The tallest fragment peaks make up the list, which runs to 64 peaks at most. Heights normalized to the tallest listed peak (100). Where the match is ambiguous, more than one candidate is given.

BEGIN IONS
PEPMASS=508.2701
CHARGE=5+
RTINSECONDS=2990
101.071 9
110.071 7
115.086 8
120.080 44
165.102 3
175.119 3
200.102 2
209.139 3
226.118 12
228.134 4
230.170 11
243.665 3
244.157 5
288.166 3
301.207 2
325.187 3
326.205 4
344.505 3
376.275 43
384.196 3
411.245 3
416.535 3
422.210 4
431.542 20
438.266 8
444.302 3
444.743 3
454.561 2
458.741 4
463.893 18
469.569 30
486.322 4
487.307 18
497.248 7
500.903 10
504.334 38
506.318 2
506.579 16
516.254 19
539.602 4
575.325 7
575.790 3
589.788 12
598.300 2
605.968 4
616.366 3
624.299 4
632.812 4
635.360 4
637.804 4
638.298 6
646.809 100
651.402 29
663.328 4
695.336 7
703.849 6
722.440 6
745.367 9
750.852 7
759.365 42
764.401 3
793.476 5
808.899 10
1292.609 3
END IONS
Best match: [+229.1629]-AHHFGHDFNPQVQAAFQK[+229.1629] - near certain, 99%
Theoretical neutral mass: 2536.3130 Da | Precursor error: +0.5 ppm | Share of listed intensity explained: 80% | Bond coverage: 15 of 17 | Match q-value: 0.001 | Neutral mass: 2536.314 Da
Peaks accounted for:
646.81,b9^2
120.08,F immonium
376.28,y1
759.37,b11^2
504.33,y2
651.40,y3
431.54,b9^3
516.25,b7^2
463.89,b10^3
487.31,y2-NH3
506.58,b11^3
589.79,b8^2
226.12,internal-PQ
230.17,intact tag
808.90,b12^2
101.07,Q immonium
438.27,b2
695.34,b10^2
110.07,H immonium
750.85,b11-NH3^2
575.33,b3
638.30,b9-NH3^2
722.44,y4
793.48,y5
244.16,y2-NH3^2
637.80,b9-H2O^2
326.21,y3^2
539.60,b12^3
228.13,internal-QV
458.74,b6^2
486.32,y2-H2O
605.97,b14^3
344.51,b7^3
325.19,internal-PQV
1292.61,b9
288.17,b3^2
301.21,b1
200.10,internal-QA

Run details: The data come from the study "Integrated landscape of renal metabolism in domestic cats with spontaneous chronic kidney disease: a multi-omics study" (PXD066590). Derived from Felis catus. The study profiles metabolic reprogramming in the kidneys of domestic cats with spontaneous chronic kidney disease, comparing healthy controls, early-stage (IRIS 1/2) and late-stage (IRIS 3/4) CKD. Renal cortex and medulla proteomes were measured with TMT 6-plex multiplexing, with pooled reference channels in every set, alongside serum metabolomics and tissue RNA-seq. The protein sample was treated with trypsin for digestion. Spectra were acquired on Orbitrap Fusion Lumos.